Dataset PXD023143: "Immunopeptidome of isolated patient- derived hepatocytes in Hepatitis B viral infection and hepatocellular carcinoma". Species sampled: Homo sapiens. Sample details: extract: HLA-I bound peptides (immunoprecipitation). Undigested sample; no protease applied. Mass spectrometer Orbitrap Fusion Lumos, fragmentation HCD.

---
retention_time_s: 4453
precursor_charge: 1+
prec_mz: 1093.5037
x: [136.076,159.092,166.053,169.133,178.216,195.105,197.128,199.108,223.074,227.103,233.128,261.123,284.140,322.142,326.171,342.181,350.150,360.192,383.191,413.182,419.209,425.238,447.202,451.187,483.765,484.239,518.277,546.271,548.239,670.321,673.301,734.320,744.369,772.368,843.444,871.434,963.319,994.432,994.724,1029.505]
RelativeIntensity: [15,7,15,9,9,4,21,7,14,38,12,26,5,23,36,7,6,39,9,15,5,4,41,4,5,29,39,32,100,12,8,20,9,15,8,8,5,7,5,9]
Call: VPYWPEVGM[+15.9949]
Probability: 0.99
PTMs: oxidation on M9
Molecular formula: C52H72N10O14S
Monoisotopic mass: 1092.4950 Da
Mass error: +1.3 ppm
Share of listed intensity explained: 94%
Bonds covered: 8 of 8
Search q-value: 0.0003
Protein match: Tyrosine-protein phosphatase non-receptor type 6 (PTPN6, P29350)
Protein positions: 362-370
Neutral mass: 1092.496 Da
Order not shown by the fragments: none
Annotated peaks: Y immonium (136.076), W immonium (159.092), y1 (166.053), a2 (169.133), b2 (197.128), int PE-CO (199.108), y2 (223.074), int PE (227.103), int PY-CO (233.128), int PY (261.123), int WP (284.140), y3 (322.142), int PEV (326.171), int YW (350.150), b3 (360.192), int PEVG (383.191), int WPE (413.182), int PYW (447.202), y4 (451.187), y5-CH4SO (484.239), a4 (518.277), b4 (546.271), y5 (548.239), y6-CH4SO (670.321), int PYWPE (673.301), y6 (734.320), a6 (744.369), b6 (772.368), a7 (843.444), b7 (871.434), y8 (994.432), precursor-CH4SO (1029.505)